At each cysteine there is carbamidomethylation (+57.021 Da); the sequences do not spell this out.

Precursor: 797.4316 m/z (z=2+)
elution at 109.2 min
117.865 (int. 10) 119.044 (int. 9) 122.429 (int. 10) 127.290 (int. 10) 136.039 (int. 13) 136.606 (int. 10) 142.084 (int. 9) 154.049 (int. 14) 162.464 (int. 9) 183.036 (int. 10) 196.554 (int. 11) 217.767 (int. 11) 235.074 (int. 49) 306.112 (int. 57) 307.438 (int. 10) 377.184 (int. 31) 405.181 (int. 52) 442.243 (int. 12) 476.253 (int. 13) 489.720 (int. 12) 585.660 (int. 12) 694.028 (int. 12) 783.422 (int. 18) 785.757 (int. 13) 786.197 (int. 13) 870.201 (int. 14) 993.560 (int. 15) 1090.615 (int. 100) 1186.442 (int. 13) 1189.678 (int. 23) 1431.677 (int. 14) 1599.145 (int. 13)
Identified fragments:
  783.422 y7
  993.560 y9 +PI
  1090.615 y10 +P
  1189.678 y11 +V
  235.074 b2 +SM[Oxidation]
  306.112 b3 +A
  405.181 b4 +V
  377.184 a4
Top candidate: SM[Oxidation]AVVPPISLSTTFK, fairly confident, 90%
Modified residues: oxidation on M2; Theoretical neutral mass: 1592.8484 Da; Bond coverage: 6 of 14; Source protein: Cystathionine gamma-lyase (CTH, A0A671Z3D7); Position in protein: 38-52; Order not shown by the fragments: S1-M2, P7-I8, S9-K15

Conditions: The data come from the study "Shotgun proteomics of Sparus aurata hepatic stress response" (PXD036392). Sample: Sparus aurata. Digestion was done with trypsin. Spectra were acquired on Q Exactive.